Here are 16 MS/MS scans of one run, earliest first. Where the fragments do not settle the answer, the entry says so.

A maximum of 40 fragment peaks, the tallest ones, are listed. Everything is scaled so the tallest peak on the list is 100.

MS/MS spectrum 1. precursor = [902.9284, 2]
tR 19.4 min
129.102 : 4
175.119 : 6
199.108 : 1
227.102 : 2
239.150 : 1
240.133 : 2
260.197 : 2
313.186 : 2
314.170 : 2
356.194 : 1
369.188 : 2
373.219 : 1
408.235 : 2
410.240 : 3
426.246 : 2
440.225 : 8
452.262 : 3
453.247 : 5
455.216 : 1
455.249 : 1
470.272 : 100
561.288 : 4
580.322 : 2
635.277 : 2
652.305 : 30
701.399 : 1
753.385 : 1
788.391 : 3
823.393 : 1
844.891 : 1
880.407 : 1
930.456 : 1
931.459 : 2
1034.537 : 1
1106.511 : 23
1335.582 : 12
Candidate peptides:
1. NDPELDPDRPADPPTR 90%
Precursor error: +1.9 ppm
Cleavages seen: 7 of 15
From protein: Hyaluronan/mRNA-binding protein domain-containing protein (AA0117_g3783, A0A177DUY8)
Protein positions: 15-30
Order not fixed by the main ion series: N1-D2, P3-D6, P7-D8, P10-D12, P14-T15
Peak assignments: 175.119 y1, 199.108 internal PT, 227.102 internal PE, 356.194 y3-NH3, 369.188 internal PDR, 373.219 y3, 440.225 internal DRPA, 452.262 y4-H2O, 453.247 y4-NH3, 455.216 internal DPEL, 455.249 y8^2, 470.272 y4, 561.288 y10^2, 652.305 internal PDRPAD, 753.385 y7, 788.391 y14^2, 1335.582 b12

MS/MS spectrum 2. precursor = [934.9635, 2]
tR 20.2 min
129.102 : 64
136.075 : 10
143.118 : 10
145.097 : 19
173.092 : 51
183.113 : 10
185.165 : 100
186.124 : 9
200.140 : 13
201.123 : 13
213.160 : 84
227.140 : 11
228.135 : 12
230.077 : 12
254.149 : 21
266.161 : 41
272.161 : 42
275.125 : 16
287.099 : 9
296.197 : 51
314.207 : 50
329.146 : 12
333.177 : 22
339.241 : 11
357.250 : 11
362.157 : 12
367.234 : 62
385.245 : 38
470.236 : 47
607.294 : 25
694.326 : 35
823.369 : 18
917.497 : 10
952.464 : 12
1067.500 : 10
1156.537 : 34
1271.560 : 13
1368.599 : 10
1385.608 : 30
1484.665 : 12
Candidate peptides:
1. LVTAVNDGYLESHHKDA 99%
Precursor error: +3.2 ppm
Cleavages seen: 11 of 16
From protein: 60S ribosomal protein L8 (AA0117_g6787, A0A177D7N9)
Protein positions: 218-234
Order not fixed by the main ion series: L1-V2, G8-L10, K15-A17
Peak assignments: 136.075 Y immonium, 145.097 internal TA-CO, 173.092 internal TA, 183.113 internal VT-H2O, 185.165 a2, 201.123 internal VT, 213.160 b2, 230.077 internal ND, 254.149 internal VTA-H2O, 266.161 internal HK, 272.161 internal VTA, 275.125 internal HH, 287.099 internal NDG, 296.197 b3-H2O, 314.207 b3, 329.146 internal VND, 333.177 y3, 357.250 a4, 362.157 internal SHH, 367.234 b4-H2O, 385.245 b4, 470.236 y4, 607.294 y5, 694.326 y6, 823.369 y7, 1156.537 y10, 1271.560 y11, 1385.608 y12, 1484.665 y13

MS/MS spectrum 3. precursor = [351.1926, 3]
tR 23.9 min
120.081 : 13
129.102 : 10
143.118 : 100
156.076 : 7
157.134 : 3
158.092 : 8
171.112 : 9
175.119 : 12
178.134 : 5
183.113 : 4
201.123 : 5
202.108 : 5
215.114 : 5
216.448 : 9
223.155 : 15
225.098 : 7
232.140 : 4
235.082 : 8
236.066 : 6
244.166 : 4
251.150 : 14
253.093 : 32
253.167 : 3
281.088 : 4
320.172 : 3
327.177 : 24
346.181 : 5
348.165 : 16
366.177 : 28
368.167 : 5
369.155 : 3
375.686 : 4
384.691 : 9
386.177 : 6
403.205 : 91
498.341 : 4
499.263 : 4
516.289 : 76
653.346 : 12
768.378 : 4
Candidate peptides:
1. GILDHLGNGR 99%
Precursor error: -1.0 ppm
Cleavages seen: 8 of 9
Order not fixed by the main ion series: G1-I2
Peak assignments: 143.118 a2, 158.092 y1-NH3, 171.112 b2, 175.119 y1, 202.108 y4^2, 215.114 y2-NH3, 223.155 internal HL-CO, 225.098 internal DH-CO, 232.140 y2, 251.150 internal HL, 253.093 internal DH, 327.177 y6^2, 346.181 y3, 366.177 internal LDH, 375.686 y7-H2O^2, 384.691 y7^2, 386.177 y4-NH3, 403.205 y4, 499.263 y5-NH3, 516.289 y5, 653.346 y6, 768.378 y7

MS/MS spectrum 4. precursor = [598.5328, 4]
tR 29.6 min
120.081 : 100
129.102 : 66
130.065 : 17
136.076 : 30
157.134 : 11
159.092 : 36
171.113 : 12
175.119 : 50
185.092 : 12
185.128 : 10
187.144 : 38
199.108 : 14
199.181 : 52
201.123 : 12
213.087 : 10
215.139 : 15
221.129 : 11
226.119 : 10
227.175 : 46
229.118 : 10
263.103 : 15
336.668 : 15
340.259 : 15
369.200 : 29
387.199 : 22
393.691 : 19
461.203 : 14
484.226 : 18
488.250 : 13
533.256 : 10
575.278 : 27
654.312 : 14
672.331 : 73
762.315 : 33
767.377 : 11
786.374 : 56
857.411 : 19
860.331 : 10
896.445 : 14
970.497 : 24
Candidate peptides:
1. TLKDHTAEPTFDTFDPSTPDR 90%
Precursor error: -0.2 ppm
Cleavages seen: 7 of 20
Order not fixed by the main ion series: T1-L2, K3-E8, P9-D15, P19-D20
Peak assignments: 120.081 F immonium, 175.119 y1, 187.144 a2, 215.139 b2, 336.668 y6^2, 387.199 y3, 461.203 internal PTFD, 488.250 y4, 575.278 y5, 672.331 y6, 896.445 b8

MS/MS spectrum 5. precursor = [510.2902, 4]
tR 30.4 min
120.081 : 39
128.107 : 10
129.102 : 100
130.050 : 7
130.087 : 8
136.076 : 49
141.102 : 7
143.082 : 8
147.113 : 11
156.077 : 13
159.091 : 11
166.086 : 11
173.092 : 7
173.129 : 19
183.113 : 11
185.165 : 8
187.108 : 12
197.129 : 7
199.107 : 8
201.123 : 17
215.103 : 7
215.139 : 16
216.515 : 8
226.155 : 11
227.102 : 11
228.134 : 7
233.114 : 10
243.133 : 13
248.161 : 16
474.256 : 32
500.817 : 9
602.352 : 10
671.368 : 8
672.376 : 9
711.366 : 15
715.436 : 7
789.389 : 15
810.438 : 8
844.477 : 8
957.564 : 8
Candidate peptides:
1. VTAPKGGELEVLEIKPETK 90%
Precursor error: -2.0 ppm
Cleavages seen: 8 of 18
Order not fixed by the main ion series: V1-T2, A3-V11, P16-E17
Peak assignments: 129.102 y1-H2O, 130.087 y1-NH3, 147.113 y1, 173.129 a2, 183.113 b2-H2O, 201.123 b2, 248.161 y2, 474.256 y4, 602.352 y5, 715.436 y6, 844.477 y7, 957.564 y8

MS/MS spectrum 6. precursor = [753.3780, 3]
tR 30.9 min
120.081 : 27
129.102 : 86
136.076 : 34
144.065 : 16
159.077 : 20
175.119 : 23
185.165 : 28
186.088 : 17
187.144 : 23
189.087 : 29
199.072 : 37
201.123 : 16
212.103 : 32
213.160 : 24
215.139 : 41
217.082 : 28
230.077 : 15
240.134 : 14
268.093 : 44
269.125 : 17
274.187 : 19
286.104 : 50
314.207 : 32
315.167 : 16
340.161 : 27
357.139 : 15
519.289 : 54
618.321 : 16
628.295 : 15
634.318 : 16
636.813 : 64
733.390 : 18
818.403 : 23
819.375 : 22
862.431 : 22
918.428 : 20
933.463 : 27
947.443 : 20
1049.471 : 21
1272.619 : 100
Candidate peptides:
1. DTSAGQTIVIPNQAEVDERSK 90%
Precursor error: -2.9 ppm
Cleavages seen: 7 of 20
From protein: NADH-ubiquinone oxidoreductase 29.9 kDa subunit (AA0117_g1308, A0A177E0R7)
Protein positions: 103-123
Order not fixed by the main ion series: D1-T2, S3-I10, P11-Q13, E18-K21
Peak assignments: 129.102 y1-H2O, 159.077 internal SA, 185.165 internal IV-CO, 186.088 internal GQ, 187.144 internal TI-CO, 189.087 a2, 199.072 b2-H2O, 212.103 internal PN, 213.160 internal IV, 215.139 internal TI, 217.082 b2, 286.104 b3-H2O, 314.207 internal TIV, 340.161 internal PNQ, 357.139 b4-H2O, 519.289 y4, 628.295 y11-NH3^2, 634.318 y5, 636.813 y11^2, 733.390 y6, 862.431 y7, 933.463 y8, 1272.619 y11

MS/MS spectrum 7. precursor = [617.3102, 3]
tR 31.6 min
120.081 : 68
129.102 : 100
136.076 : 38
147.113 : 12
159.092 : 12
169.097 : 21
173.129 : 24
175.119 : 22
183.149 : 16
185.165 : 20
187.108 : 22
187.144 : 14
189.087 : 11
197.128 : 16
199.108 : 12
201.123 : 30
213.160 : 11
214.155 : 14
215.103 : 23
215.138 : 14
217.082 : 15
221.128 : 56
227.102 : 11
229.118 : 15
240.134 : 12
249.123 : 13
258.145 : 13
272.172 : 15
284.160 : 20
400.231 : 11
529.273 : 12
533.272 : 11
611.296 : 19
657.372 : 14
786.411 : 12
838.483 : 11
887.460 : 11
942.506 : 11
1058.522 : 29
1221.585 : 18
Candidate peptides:
1. VDLSTLYGNTEKEQPR 90%
Precursor error: -7.0 ppm
Cleavages seen: 10 of 15
Order not fixed by the main ion series: V1-D2, L3-L6, G8-N9
Peak assignments: 136.076 Y immonium, 175.119 y1, 187.108 a2, 215.103 b2, 272.172 y2, 400.231 y3, 529.273 y4, 611.296 y10^2, 657.372 y5, 786.411 y6, 887.460 y7, 1058.522 y9, 1221.585 y10

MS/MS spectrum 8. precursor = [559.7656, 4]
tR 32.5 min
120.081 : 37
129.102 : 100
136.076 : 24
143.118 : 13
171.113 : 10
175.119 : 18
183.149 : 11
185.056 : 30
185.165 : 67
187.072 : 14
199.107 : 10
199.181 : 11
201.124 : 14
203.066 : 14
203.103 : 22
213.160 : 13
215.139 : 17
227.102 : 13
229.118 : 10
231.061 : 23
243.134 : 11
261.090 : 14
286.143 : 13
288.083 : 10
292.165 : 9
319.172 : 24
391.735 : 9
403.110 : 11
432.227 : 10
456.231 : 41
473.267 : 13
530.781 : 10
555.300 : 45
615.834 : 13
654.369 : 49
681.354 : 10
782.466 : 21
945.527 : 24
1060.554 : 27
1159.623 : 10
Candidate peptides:
1. VIDDDGMEMAVDYKVVHGSR 99%
Precursor error: +1.5 ppm
Cleavages seen: 12 of 19
From protein: Translation initiation factor 5A-like N-terminal domain-containing protein (CC77DRAFT_1053084, A0A177DBV7)
Protein positions: 615-634
Order not fixed by the main ion series: V1-I2, D3-E8, G18-S19
Peak assignments: 136.076 Y immonium, 143.118 internal AV-CO, 171.113 internal AV, 175.119 y1, 185.165 a2, 201.124 internal ID-CO, 203.066 internal DD-CO, 213.160 b2, 229.118 internal ID, 231.061 internal DD, 261.090 internal ME, 286.143 internal AVD, 288.083 internal DDG, 292.165 internal YK, 319.172 y3, 391.735 y7^2, 403.110 internal DDDG, 456.231 y4, 473.267 y8^2, 530.781 y9^2, 555.300 y5, 615.834 y11^2, 654.369 y6, 681.354 y12^2, 782.466 y7, 945.527 y8, 1060.554 y9, 1159.623 y10

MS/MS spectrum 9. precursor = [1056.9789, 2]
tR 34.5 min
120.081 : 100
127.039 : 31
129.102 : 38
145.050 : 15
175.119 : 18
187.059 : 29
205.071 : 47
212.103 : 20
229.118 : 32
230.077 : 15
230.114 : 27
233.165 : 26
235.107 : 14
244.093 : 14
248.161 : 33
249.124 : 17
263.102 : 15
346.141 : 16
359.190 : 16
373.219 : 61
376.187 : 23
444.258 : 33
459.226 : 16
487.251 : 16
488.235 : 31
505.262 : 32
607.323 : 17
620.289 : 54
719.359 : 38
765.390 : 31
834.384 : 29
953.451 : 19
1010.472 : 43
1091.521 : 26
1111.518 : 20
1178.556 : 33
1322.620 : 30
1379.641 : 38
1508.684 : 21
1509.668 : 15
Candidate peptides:
1. LDFTQNSESGSLDVDQETK 99%
Precursor error: -3.0 ppm
Cleavages seen: 10 of 18
From protein: Ribosomal protein S17e (AA0117_g1326, A0A177DY93)
Protein positions: 91-109
Order not fixed by the main ion series: L1-D2, T4-Q5, N6-E8, G10-L12, Q16-E17, T18-K19
Peak assignments: 120.081 F immonium, 129.102 y1-H2O, 212.103 internal TQ-H2O, 229.118 b2, 230.114 internal TQ, 235.107 internal DF-CO, 244.093 internal DQ, 248.161 y2, 249.124 internal FT, 263.102 internal DF, 359.190 y3-H2O, 376.187 b3, 459.226 b4-H2O, 487.251 y4-H2O, 488.235 y4-NH3, 505.262 y4, 620.289 y5, 719.359 y6, 834.384 y7, 1091.521 y10, 1178.556 y11, 1508.684 y14

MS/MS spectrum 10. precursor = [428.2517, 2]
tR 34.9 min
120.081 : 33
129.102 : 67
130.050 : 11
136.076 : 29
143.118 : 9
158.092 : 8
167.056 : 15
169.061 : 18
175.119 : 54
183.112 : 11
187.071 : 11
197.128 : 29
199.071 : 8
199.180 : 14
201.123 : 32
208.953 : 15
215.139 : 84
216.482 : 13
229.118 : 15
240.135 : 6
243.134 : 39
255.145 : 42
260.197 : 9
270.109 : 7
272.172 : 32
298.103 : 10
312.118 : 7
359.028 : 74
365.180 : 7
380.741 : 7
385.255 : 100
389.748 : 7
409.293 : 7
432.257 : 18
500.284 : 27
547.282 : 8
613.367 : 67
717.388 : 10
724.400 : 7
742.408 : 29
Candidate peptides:
1. LELDLPR 99%
Precursor error: +3.1 ppm
Cleavages seen: 6 of 6
Order not fixed by the main ion series: none
Peak assignments: 158.092 y1-NH3, 175.119 y1, 201.123 internal LD-CO, 215.139 a2, 229.118 internal LD, 243.134 b2, 255.145 y2-NH3, 272.172 y2, 385.255 y3, 500.284 y4, 613.367 y5, 724.400 y6-H2O, 742.408 y6

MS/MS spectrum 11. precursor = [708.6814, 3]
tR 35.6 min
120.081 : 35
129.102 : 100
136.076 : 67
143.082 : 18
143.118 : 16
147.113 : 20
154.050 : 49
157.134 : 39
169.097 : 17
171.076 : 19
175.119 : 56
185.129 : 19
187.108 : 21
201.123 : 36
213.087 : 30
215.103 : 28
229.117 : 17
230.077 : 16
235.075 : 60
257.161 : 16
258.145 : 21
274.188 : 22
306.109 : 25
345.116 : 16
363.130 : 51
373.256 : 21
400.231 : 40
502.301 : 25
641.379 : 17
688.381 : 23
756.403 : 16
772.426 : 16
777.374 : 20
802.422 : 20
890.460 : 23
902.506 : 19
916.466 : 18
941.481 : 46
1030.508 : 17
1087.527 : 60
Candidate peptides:
1. SM(+15.99)MSQPDLSKIINSSDVQK 85%
Precursor error: -0.7 ppm
Cleavages seen: 5 of 18
From protein: 60S ribosomal protein (AA0117_g3753, A0A177DWF9)
Protein positions: 286-304
Order not fixed by the main ion series: S1-M2, M3-Q5, P6-I11, N13-Q18
Peak assignments: 129.102 y1-H2O, 147.113 y1, 171.076 b2-CH4SO, 235.075 b2, 257.161 y2-H2O, 258.145 y2-NH3, 772.426 y14^2, 777.374 y7, 890.460 y8

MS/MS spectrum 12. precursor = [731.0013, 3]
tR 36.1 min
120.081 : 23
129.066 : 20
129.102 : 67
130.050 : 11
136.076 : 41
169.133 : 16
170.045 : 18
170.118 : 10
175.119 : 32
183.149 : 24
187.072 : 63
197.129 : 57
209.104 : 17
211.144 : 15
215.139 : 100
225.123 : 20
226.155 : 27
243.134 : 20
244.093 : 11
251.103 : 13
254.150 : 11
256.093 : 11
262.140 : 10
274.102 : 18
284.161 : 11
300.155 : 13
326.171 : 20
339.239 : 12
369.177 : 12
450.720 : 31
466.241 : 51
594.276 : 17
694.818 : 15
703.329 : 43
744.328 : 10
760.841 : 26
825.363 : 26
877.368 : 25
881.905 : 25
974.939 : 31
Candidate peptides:
1. EIGELEDQYVDRYDQYR 99%
Precursor error: -2.0 ppm
Cleavages seen: 10 of 16
Order not fixed by the main ion series: E1-I2, Q8-D11, Y13-D14, Q15-Y16
Peak assignments: 136.076 Y immonium, 175.119 y1, 187.072 internal GE, 215.139 a2, 225.123 b2-H2O, 243.134 b2, 244.093 internal DQ, 300.155 b3, 450.720 y6^2, 466.241 y3, 694.818 y10-NH3^2, 703.329 y10^2, 744.328 y5, 760.841 y11^2, 825.363 y12^2, 881.905 y13^2, 974.939 y15^2

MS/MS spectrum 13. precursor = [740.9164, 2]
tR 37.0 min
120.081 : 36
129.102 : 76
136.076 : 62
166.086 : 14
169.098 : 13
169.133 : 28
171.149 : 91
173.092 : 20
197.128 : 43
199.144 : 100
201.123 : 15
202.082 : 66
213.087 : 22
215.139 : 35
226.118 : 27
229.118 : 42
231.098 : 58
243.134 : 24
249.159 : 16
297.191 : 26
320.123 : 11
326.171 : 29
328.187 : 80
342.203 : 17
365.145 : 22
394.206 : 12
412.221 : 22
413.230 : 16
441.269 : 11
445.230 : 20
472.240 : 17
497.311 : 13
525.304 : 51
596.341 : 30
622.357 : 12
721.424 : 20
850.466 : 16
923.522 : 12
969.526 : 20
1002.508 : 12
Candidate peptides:
1. VVEIAPAKDLPVET 40%
2. VVELAPAKDLPVET 40%
The I/L forms fit the peaks equally well.
Peak assignments, assuming the first: 171.149 a2, 199.144 b2, 231.098 y2-H2O, 297.191 internal PAK, 326.171 internal DLP, 328.187 b3, 342.203 internal VEI, 412.221 internal PAKD, 441.269 b4, 445.230 y4, 525.304 internal PAKDL, 622.357 internal PAKDLP, 923.522 b9, 969.526 y9

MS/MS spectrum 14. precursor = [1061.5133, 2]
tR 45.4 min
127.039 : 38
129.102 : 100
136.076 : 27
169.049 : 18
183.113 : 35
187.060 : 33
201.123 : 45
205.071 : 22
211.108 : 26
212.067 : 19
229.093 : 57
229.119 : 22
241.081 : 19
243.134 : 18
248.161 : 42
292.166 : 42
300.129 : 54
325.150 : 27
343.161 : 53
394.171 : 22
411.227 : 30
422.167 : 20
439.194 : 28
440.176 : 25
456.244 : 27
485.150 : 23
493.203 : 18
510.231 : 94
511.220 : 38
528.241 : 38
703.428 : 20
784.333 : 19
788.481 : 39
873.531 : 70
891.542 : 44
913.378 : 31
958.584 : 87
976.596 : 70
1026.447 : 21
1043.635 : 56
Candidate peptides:
1. EVNNALNDLLIEEEDYKT 90%
Precursor error: +0.3 ppm
Cleavages seen: 7 of 17
From protein: Clathrin heavy chain (AA0117_g6083, A0A177DR56)
Protein positions: 1473-1490
Order not fixed by the main ion series: E1-V2, N4-A5, L6-I11, E13-D15, K17-T18
Peak assignments: 136.076 Y immonium, 201.123 a2, 211.108 b2-H2O, 229.119 b2, 248.161 y2, 300.129 internal NNA, 325.150 b3-H2O, 343.161 b3, 411.227 y3, 439.194 b4-H2O, 440.176 b4-NH3, 456.244 internal LNDL, 510.231 b5-H2O, 511.220 b5-NH3, 528.241 b5, 784.333 y6, 913.378 y7

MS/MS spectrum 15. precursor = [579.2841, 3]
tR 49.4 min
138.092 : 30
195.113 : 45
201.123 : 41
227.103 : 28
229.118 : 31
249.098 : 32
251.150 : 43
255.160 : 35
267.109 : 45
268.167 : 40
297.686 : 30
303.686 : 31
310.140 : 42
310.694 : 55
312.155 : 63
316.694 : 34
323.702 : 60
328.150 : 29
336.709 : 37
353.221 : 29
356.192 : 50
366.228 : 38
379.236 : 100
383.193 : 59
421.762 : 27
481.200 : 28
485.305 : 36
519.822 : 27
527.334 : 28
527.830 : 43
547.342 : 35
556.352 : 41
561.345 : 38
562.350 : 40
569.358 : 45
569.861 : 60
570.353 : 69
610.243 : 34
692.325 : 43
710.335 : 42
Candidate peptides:
1. APVDPETVVEDVEHLS 70%
Peak assignments: 201.123 y2-H2O, 268.167 b3, 356.192 y3, 383.193 b4, 692.325 b7-H2O, 710.335 b7

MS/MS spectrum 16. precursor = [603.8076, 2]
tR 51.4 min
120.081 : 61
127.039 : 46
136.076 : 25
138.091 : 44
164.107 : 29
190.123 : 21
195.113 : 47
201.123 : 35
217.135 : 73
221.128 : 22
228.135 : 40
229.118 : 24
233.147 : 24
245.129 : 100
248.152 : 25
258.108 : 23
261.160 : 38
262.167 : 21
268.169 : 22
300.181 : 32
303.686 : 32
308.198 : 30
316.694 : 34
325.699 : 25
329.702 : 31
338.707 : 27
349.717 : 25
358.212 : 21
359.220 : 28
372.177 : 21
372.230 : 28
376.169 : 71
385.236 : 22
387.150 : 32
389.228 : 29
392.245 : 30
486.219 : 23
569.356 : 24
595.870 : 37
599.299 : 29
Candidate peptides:
1. VQEELPFMIT 65%
Peak assignments: 120.081 F immonium, 228.135 b2, 233.147 y2, 486.219 b4, 599.299 b5

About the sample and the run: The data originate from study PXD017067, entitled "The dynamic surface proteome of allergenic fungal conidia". Live conidia washed in ammonium bicarbonate, shaved with trypsin for 5 min, filtered and dried; secreted proteins purified by C4 SPE and digested. Nano-RSLC C18 reversed-phase, Q Exactive Plus/HF, positive mode, Top10 DDA with HCD. Recorded for this sample: organism: Alternaria alternata; material: resting conidia. Protease used: trypsin.